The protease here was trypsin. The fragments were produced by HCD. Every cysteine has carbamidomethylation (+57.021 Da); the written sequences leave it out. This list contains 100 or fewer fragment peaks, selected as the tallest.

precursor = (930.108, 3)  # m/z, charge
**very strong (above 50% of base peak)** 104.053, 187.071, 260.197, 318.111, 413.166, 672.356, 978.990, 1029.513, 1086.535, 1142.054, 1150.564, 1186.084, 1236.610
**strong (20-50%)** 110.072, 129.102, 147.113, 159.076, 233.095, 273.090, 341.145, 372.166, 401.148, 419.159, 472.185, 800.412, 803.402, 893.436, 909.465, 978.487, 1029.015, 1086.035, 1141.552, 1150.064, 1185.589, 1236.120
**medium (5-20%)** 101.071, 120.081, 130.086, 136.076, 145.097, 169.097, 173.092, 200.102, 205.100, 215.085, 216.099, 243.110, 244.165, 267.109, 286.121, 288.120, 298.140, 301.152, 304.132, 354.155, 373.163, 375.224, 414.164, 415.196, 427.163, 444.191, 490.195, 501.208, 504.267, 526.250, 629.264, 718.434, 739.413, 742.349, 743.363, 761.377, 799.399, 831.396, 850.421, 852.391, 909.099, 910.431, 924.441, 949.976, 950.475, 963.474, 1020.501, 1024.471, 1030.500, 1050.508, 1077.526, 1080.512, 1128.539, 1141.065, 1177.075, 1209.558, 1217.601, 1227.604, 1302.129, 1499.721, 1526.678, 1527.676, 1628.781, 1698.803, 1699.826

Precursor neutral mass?
Applying (m/z − 1.00728) × 3 yields 2787.302 Da.

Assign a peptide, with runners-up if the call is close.
DAMTAQNTGISTLYRN(deam)SYGAPAEDIK
Estimated probability: 95%

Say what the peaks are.
| m/z | ion |
|---|---|
| 101.071 | imm(Q) |
| 104.053 | imm(M) |
| 129.102 | y1-H2O |
| 130.086 | y1-NH3 |
| 136.076 | imm(Y) |
| 145.097 | TA-CO internal |
| 147.113 | y1 |
| 159.076 | a2 |
| 169.097 | AP internal |
| 173.092 | TA internal |
| 187.071 | b2 |
| 200.102 | AQ internal |
| 205.100 | MT-CO internal |
| 215.085 | MT-H2O internal |
| 216.099 | NT internal |
| 233.095 | MT internal |
| 243.110 | QN internal |
| 260.197 | y2 |
| 286.121 | AMT-H2O internal |
| 298.140 | PAE internal |
| 301.152 | TAQ internal |
| 304.132 | AMT internal |
| 318.111 | b3 |
| 375.224 | y3 |
| 401.148 | b4-H2O |
| 413.166 | PAED internal |
| 415.196 | TAQN internal |
| 419.159 | b4 |
| 472.185 | b5-H2O |
| 490.195 | b5 |
| 504.267 | y4 |
| 526.250 | PAEDI internal |
| 672.356 | y6 |
| 799.399 | y14(2+) |
| 800.412 | y8 |
| 893.436 | y16(2+) |
| 924.441 | p-NH3(3+) |
| 949.976 | y17(2+) |
| 950.475 | y17(2+)+i |
| 963.474 | y9 |
| 978.487 | y18(2+) |
| 978.990 | y18(2+)+i |
| 1020.501 | y19-NH3(2+) |
| 1029.015 | y19(2+) |
| 1029.513 | y19(2+)+i |
| 1050.508 | y10 |
| 1077.526 | y20-NH3(2+) |
| 1086.035 | y20(2+) |
| 1086.535 | y20(2+)+i |
| 1141.065 | y21-H2O(2+) |
| 1141.552 | y21-NH3(2+) |
| 1142.054 | y21-NH3(2+)+i |
| 1150.064 | y21(2+) |
| 1177.075 | y22-NH3(2+) |
| 1185.589 | y22(2+) |
| 1186.084 | y22(2+)+i |
| 1227.604 | y23-NH3(2+) |

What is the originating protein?
Catenin delta-2 (CTNND2, Q9UQB3), residues 1111 to 1136.

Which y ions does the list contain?
y1, y2, y3, y4, y6, y8, y9, y10, y14, y16, y17, y18, y19, y20, y21 and y22.